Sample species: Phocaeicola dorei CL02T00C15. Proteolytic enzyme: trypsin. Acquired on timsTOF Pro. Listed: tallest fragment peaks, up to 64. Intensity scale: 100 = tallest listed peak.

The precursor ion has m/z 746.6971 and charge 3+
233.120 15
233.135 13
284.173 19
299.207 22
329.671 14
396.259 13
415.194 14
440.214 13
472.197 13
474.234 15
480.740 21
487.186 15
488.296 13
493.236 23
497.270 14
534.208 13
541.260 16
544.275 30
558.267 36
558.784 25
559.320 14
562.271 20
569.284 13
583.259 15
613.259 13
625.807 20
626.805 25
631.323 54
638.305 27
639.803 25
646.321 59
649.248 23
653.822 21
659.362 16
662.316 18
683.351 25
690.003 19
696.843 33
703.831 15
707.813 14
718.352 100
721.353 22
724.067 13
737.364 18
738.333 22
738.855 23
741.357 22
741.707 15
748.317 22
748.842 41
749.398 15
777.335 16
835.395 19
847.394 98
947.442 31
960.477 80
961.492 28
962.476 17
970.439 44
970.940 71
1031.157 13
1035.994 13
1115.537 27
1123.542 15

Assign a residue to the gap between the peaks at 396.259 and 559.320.
The match is tyrosine (Y): gap 163.061, residue mass 163.063.

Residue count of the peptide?
The peptide has 20 residues.

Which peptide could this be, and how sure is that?
IGKPYSGEDPAYIESPYSHK 0.99

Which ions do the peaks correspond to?
718.352 is y(6), 847.394 is y(7), 960.477 is y(8), 970.940 is y(17) 2+ isotope, 646.321 is y(11) 2+, 631.323 is y(5), 970.439 is y(17) 2+, 558.267 is b(11) 2+, 947.442 is b(9), 1115.537 is b(11), 639.803 is b(12) 2+, 649.248 is int PYSGED, 299.207 is b(3), 480.740 is y(8) 2+, 562.271 is y(9) 2+, 284.173 is y(2), 1123.542 is y(9), 703.831 is y(12) 2+, 474.234 is b(9) 2+, 415.194 is y(7)-H2O 2+, 559.320 is b(5), 396.259 is b(4)

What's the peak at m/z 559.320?
At m/z 559.320: b(5), corresponding to the first 5 residues (IGKPY), charge 1+.